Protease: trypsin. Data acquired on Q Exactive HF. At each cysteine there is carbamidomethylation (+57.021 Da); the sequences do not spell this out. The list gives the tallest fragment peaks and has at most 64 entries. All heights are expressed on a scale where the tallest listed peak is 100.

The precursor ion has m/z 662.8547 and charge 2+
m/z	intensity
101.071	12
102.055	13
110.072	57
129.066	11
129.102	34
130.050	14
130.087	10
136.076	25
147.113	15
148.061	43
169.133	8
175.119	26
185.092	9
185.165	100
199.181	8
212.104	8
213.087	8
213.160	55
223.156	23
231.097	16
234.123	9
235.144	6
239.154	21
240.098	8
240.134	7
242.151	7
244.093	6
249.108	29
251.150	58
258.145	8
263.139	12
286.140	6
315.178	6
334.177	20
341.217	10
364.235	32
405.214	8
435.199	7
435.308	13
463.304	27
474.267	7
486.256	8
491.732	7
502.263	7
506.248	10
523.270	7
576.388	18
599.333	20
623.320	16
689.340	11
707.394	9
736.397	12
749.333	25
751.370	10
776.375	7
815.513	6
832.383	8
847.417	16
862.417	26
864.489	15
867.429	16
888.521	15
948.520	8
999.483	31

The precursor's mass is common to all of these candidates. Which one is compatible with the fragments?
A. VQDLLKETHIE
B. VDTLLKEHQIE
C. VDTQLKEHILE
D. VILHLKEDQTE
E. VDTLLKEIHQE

Option D: VILHLKEDQTE. Counting the matched b and y ions gives 1 for A, 1 for B, 1 for C, 8 for D and 1 for E.

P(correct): 0.90
Annotated peaks:
- 148.06: y1
- 249.11: y2
- 749.33: y6
- 862.42: y7
- 999.48: y8
- 213.16: b2
- 463.30: b4
- 576.39: b5
- 130.05: y1-H2O
- 231.10: y2-H2O
- 491.73: y8-NH3^2
- 815.51: b7-H2O
- 185.17: a2
- 435.31: a4
- 223.16: LH-CO internal
- 240.13: KE-H2O internal
- 244.09: DQ internal
- 251.15: LH internal
- 258.15: KE internal
- 364.24: ILH internal
- 486.26: LKED internal
- 101.07: imm(Q)
- 102.06: imm(E)
- 110.07: imm(H)